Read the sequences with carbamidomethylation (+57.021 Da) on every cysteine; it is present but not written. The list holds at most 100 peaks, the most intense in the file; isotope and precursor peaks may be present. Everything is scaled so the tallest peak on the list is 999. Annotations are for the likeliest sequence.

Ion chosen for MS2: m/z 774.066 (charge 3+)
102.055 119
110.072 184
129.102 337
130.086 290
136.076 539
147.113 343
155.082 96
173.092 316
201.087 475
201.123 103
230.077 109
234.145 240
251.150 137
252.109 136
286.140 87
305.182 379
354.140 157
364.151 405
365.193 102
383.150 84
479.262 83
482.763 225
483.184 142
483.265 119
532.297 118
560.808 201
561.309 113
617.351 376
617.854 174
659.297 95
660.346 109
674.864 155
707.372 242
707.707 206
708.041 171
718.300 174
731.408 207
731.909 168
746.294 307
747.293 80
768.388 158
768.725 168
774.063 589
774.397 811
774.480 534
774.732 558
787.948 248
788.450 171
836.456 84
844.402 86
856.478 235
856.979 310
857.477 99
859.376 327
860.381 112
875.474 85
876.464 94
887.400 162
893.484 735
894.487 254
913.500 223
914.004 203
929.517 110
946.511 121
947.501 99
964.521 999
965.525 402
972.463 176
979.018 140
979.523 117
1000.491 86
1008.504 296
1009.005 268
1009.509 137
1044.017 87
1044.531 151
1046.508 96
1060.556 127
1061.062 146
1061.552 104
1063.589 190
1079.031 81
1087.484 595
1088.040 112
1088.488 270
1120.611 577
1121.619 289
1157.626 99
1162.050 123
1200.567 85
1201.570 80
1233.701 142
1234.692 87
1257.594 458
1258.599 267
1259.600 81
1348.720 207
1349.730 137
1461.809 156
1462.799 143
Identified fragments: 964.521 (y(9)); 774.397 (prec³⁺ M+1); 893.484 (y(8)); 1087.484 (b(9)); 774.063 (prec³⁺); 1120.611 (y(11)); 774.732 (prec³⁺ M+2); 136.076 (imm Y); 201.087 (b(2)); 1257.594 (b(11)); 364.151 (b(3)); 965.525 (y(9) M+1); 305.182 (y(3)); 617.351 (y(12)²⁺); 147.113 (y(1)); 129.102 (y(1)-H2O); 859.376 (b(7)); 173.092 (a(2)); 856.979 (y(16)²⁺ M+1); 746.294 (b(6)); 1008.504 (b(18)²⁺); 130.086 (y(1)-NH3); 1121.619 (y(11) M+1); 1088.488 (b(9) M+1); 1009.005 (b(18)²⁺ M+1); 1258.599 (b(11) M+1); 894.487 (y(8) M+1); 787.948 (y(15)²⁺); 707.372 (y(19)³⁺); 234.145 (y(2)); 856.478 (y(16)²⁺); 482.763 (y(9)²⁺); 913.500 (y(17)²⁺); 731.408 (y(14)²⁺); 1348.720 (y(13)); 707.707 (y(19)³⁺ M+1); 914.004 (y(17)²⁺ M+1); 560.808 (y(11)²⁺); 1063.589 (y(10)); 110.072 (imm H); 972.463 (b(8)); 617.854 (y(12)²⁺ M+1); 718.300 (a(6)); 708.041 (y(19)³⁺ M+2); 788.450 (y(15)²⁺ M+1); 731.909 (y(14)²⁺ M+1); 768.725 (prec-NH3³⁺ M+1); 768.388 (prec-NH3³⁺); 1461.809 (y(14)); 674.864 (y(13)²⁺); 1061.062 (y(19)²⁺ M+1); 1233.701 (y(12)); 979.018 (y(18)²⁺); 1009.509 (b(18)²⁺ M+2); 251.150 (int. HL); 1349.730 (y(13) M+1); 252.109 (int. NH); 1060.556 (y(19)²⁺); 946.511 (y(9)-H2O); 483.265 (y(9)²⁺ M+1); 102.055 (imm E); 532.297 (y(10)²⁺); 979.523 (y(18)²⁺ M+1); 561.309 (y(11)²⁺ M+1); 860.381 (b(7) M+1); 365.193 (int. NHL); 857.477 (y(16)²⁺ M+2); 947.501 (y(9)-NH3); 876.464 (y(8)-NH3); 286.140 (int. DIG); 1044.017 (b(19)²⁺); 1200.567 (b(10)); 875.474 (y(8)-H2O); 836.456 (y(7)); 383.150 (int. MNH); 479.262 (int. HLID); 1259.600 (b(11) M+2); 1079.031 (b(20)-NH3²⁺); 747.293 (b(6) M+1); 1201.570 (b(10) M+1)
Top candidate: AEYMNHLIDIGVAGFRLDASK
Conf.: weak
Runners-up: AEYMNHLIDIGVAGFRIDASK (weak)

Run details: Material from Homo sapiens was analysed. Sample conditions: material: stimulated saliva; extract: LysC and trypsin digest; method: nano-LC C18 reversed phase, Q Exactive HF, top12 DDA HCD. Peptides were fragmented with HCD.